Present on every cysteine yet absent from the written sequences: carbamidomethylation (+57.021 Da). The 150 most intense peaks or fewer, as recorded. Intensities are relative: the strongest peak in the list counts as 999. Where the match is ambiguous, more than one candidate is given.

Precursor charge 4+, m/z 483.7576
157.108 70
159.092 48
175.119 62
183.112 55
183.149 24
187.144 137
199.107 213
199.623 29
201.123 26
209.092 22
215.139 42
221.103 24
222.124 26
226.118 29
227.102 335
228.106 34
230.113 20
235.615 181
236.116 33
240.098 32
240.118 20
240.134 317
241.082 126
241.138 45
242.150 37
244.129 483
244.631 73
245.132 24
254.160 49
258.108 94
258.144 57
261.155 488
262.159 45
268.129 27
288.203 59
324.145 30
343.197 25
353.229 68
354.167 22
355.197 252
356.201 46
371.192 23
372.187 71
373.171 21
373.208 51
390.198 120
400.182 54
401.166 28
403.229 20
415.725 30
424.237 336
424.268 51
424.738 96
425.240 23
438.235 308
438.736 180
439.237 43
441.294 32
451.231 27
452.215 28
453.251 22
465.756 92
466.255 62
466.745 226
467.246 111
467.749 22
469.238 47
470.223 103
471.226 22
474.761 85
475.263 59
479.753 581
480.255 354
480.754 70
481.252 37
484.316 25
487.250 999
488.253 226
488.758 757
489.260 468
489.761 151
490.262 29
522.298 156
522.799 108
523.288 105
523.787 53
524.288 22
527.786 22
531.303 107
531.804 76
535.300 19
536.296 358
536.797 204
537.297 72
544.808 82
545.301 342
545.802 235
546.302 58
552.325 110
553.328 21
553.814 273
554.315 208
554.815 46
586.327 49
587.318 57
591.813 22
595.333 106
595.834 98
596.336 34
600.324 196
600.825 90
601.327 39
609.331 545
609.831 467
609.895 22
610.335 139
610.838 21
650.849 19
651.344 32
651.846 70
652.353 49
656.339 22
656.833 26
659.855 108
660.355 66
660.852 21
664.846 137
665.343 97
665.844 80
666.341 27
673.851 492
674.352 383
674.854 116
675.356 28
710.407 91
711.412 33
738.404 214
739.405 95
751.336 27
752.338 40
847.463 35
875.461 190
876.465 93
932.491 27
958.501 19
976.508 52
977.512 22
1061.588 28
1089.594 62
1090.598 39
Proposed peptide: RPVAQWHTLQEVPEKN
Match confidence: near certain, 99%
Mass error: -0.0 ppm; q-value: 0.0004
Peak identities: {"159.092": "Imm-W", "187.144": "int TL-CO", "199.107": "int PE-CO", "209.092": "int PE-H2O", "215.139": "int TL", "227.102": "int PE", "228.106": "int PE iso1", "230.113": "int QE-CO", "235.615": "y4-NH3²⁺", "236.116": "y4-NH3²⁺ iso1", "240.098": "int QE-H2O", "240.134": "int EK-H2O", "241.138": "int EK-H2O iso1", "242.150": "int LQ", "244.129": "y4²⁺", "244.631": "y4²⁺ iso1", "245.132": "y4²⁺ iso2", "254.160": "b2", "258.108": "int QE", "258.144": "int EK", "261.155": "y2", "262.159": "y2 iso1", "324.145": "int WH", "343.197": "int TLQ", "353.229": "b3", "355.197": "int PEK", "356.201": "int PEK iso1", "371.192": "int LQE", "372.187": "y3-H2O", "373.171": "y3-NH3", "390.198": "y3", "424.268": "b4", "438.235": "b7²⁺", "438.736": "b7²⁺ iso1", "439.237": "b7²⁺ iso2", "469.238": "y4-H2O", "470.223": "y4-NH3", "471.226": "y4-NH3 iso1", "479.753": "b8-H2O²⁺", "480.255": "int HTLQ", "487.250": "y4", "488.253": "y4 iso1", "488.758": "b8²⁺", "489.260": "b8²⁺ iso1", "489.761": "b8²⁺ iso2", "490.262": "b8²⁺ iso3", "535.300": "b5-NH3", "536.296": "b9-H2O²⁺", "536.797": "b9-H2O²⁺ iso1", "537.297": "b9-H2O²⁺ iso2", "545.301": "b9²⁺", "545.802": "b9²⁺ iso1", "546.302": "b9²⁺ iso2", "552.325": "b5", "553.328": "b5 iso1", "600.324": "b10-H2O²⁺", "600.825": "b10-H2O²⁺ iso1", "601.327": "b10-H2O²⁺ iso2", "609.331": "b10²⁺", "609.831": "b10²⁺ iso1", "610.335": "b10²⁺ iso2", "610.838": "b10²⁺ iso3", "664.846": "b11-H2O²⁺", "665.343": "b11-H2O²⁺ iso1", "665.844": "b11-H2O²⁺ iso2", "666.341": "b11-H2O²⁺ iso3", "673.851": "b11²⁺", "674.352": "b11²⁺ iso1", "674.854": "b11²⁺ iso2", "675.356": "b11²⁺ iso3", "710.407": "a6", "711.412": "a6 iso1", "738.404": "b6", "739.405": "b6 iso1", "847.463": "a7", "875.461": "b7", "876.465": "b7 iso1", "958.501": "b8-H2O", "976.508": "b8", "977.512": "b8 iso1", "1089.594": "b9", "1090.598": "b9 iso1"}

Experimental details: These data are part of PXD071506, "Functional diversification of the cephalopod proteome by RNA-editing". The study's record names Homo sapiens and Doryteuthis pealeii. Proteolytic enzyme: trypsin. Tandem mass spectra were obtained on Orbitrap Exploris 480 by means of HCD fragmentation.